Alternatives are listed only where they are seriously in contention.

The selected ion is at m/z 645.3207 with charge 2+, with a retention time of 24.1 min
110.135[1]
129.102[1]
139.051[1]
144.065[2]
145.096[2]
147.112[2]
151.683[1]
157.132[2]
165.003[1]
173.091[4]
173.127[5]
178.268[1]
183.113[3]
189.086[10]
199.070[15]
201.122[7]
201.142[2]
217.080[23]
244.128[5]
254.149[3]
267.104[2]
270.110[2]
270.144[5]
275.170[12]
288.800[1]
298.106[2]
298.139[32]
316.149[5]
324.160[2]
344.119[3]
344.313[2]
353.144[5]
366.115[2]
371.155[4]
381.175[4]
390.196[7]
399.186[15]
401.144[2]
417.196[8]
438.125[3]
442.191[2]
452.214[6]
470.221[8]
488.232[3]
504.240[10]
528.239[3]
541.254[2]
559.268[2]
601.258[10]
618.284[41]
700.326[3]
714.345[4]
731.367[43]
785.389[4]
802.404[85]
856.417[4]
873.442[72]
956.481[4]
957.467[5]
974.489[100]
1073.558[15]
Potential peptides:
#1 DTVTAAINNDGAK 99%
Modified residues: none; Error: +0.7 ppm; Matched intensity: 89%; Cleavages seen: 10 of 12; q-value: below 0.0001; Precursor neutral mass: 1288.627 Da
Peak identities: 974.489: y10+, 802.404: y8+, 873.442: y9+, 731.367: y7+, 618.284: y6+, 298.139: b3-H2O+, 217.080: b2+, 399.186: b4-H2O+, 199.070: b2-H2O+, 1073.558: y11+, 275.170: y3+, 189.086: a2+, 504.240: y5+, 601.258: y6-NH3+, 417.196: b4+, 470.221: b5-H2O+, 201.122: y2-NH3+, 390.196: y4+, 244.128: internal TAA, 316.149: b3+, 957.467: y10-NH3+, 856.417: y9-NH3+, 714.345: y7-NH3+, 785.389: y8-NH3+, 173.091: internal TA, 956.481: y10-H2O+, 344.119: internal NND, 488.232: b5+, 559.268: b6+, 541.254: b6-H2O+, 145.096: internal TA-CO, 147.112: y1+, 129.102: y1-H2O+

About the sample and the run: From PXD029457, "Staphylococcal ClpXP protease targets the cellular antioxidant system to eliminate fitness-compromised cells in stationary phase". The biological source of the sample is Staphylococcus aureus. Digested with trypsin. The mass spectrometer used for acquisition was Orbitrap Fusion Lumos.